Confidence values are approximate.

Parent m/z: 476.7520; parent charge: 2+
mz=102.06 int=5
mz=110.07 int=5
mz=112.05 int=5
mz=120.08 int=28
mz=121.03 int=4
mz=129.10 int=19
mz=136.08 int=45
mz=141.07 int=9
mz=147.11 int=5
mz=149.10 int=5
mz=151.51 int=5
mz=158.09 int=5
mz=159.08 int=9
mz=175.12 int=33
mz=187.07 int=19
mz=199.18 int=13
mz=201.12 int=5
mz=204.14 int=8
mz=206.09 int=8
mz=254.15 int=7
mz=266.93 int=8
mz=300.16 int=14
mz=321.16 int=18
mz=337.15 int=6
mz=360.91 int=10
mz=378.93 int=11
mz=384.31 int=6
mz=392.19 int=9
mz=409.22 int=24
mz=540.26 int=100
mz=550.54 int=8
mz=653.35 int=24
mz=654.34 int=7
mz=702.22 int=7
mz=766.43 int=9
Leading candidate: ADLLMAYR, 99%
Modifications: none | Elemental formula: C42H69N11O12S | Monoisotopic mass: 951.4848 Da | Mass error: +4.9 ppm | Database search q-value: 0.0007 | Residues the ladder does not order: A1-D2, A6-Y7
Explained peaks:
  136.08 imm. Y
  158.09 y1-17
  159.08 a2
  175.12 y1
  187.07 b2
  300.16 b3
  321.16 y2-17
  392.19 y3-17
  409.22 y3
  540.26 y4
  653.35 y5
  766.43 y6

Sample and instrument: Sample conditions: material: cell pellet. Proteolysis was carried out with trypsin. The peptides were measured on Q Exactive.